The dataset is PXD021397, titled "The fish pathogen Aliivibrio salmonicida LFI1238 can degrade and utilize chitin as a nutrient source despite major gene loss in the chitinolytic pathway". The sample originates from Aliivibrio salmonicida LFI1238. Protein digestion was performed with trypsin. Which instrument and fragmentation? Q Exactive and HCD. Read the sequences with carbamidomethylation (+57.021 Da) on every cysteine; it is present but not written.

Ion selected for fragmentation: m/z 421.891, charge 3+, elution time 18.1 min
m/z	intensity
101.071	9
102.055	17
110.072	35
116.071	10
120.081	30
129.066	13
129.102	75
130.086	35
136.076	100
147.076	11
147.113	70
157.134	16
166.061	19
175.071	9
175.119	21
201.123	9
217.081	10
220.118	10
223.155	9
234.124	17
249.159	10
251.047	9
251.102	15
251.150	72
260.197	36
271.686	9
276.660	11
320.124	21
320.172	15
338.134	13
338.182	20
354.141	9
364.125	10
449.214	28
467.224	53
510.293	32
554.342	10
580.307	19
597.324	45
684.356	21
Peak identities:
y1 +K	147.113
y2 +L	260.197
y4 +SY	510.293
y5 +S	597.324
y6 +S	684.356
b2 +LH	251.150
b3 +S	338.182
b4 +E	467.224
b5 +L	580.307
y1-H2O	129.102
y1-NH3	130.086
b3-H2O	320.172
b4-H2O	449.214
a2	223.155
int. SS-CO	147.076
int. SS	175.071
int. LS	201.123
int. SE	217.081
int. SY	251.102
int. SSY-H2O	320.124
int. SSY	338.134
int. HSE	354.141
Imm-E	102.055
Imm-H	110.072
Imm-Y	136.076
Candidate: LHSELSSSYLK (very strong)
Explained intensity: 79%; Backbone bonds with an ion: 8 of 10; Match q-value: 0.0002; Source protein: DNA-binding transcriptional regulator BolA (bolA, B6EIC2); Location: 10-20; Taxon: Aliivibrio salmonicida; Measured neutral mass: 1262.651 Da